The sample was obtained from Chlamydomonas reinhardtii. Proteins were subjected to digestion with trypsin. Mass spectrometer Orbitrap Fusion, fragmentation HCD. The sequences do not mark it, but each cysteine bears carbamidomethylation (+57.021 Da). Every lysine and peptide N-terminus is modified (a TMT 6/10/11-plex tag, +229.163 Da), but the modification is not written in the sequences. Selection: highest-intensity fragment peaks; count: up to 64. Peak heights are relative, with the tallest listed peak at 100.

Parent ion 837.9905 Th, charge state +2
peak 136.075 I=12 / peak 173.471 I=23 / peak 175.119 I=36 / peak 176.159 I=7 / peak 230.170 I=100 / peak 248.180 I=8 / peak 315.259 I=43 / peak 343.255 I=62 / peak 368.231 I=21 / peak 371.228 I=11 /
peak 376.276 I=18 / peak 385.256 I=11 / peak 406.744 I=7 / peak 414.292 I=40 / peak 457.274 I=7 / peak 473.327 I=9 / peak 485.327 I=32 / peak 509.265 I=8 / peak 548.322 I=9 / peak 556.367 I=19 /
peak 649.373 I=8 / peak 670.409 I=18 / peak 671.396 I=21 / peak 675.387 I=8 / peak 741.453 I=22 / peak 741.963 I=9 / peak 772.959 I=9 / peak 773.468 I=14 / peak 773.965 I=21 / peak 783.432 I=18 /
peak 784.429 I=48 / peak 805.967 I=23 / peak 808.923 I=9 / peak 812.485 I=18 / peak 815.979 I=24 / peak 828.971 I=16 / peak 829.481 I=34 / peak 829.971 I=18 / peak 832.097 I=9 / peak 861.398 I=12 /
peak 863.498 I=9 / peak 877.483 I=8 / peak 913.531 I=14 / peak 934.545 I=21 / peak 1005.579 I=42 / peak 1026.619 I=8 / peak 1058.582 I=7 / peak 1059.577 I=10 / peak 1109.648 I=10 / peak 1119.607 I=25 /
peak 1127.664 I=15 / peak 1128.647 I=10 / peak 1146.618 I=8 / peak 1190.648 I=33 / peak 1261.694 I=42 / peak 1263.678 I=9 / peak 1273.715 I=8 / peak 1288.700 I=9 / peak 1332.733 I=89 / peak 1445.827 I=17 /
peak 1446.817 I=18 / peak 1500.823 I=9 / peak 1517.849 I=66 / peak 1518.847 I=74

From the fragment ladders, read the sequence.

The precursor, m/z 837.9905 with charge state 2+, has neutral mass 1673.966 Da.

For the y series, read from the C-terminus and start from water plus a proton (19.018):
y1 175.119: +156.101 = R
y3 385.256: +210.137 = possibly L/I + P (order not shown)
y4 548.322: +163.066 = Y
y5 649.373: +101.051 = T
y7 863.498: +214.125 = possibly L/I + T (order not shown)
y8 934.545: +71.047 = A
y9 1005.579: +71.034 = A
y10 1119.607: +114.028 = N
y11 1190.648: +71.041 = A
y12 1261.694: +71.046 = A
y13 1332.733: +71.039 = A
Remainder from the last y ion to MH+: 342.24 = L/I with the terminal +229.16

b-ion series, N-terminus onward, starting at 1.007 (a proton):
b1 343.255: +342.248 = L/I with the terminal +229.16
b2 414.292: +71.037 = A
b3 485.327: +71.035 = A
b4 556.367: +71.040 = A
b5 670.409: +114.042 = N
b6 741.453: +71.044 = A
b7 812.485: +71.032 = A
b8 913.531: +101.046 = T
b9 1026.619: +113.088 = L/I
b10 1127.664: +101.045 = T

From these steps alone: LAAANAATLTY{210.137}R. Leu and Ile weigh the same, so both are written L.

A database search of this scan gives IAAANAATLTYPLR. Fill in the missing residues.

The gap of 210.137 is PL, calculated 210.137.
Peptide mass: 1673.967 Da (calculated).

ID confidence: 99%
Marked peaks:
ion	m/z
Y immonium	136.075
y1	175.119
whole tag	230.170
a1	315.259
b1	343.255
y3-NH3	368.231
y3	385.256
b2	414.292
b3	485.327
y4	548.322
b4	556.367
y5	649.373
b5	670.409
b6	741.453
b7	812.485
precursor-NH3++	829.481
y7	863.498
b8	913.531
y8	934.545
y9	1005.579
b9	1026.619
b10-H2O	1109.648
y10	1119.607
b10	1127.664
y11	1190.648
y12	1261.694
b11-NH3	1273.715
y13	1332.733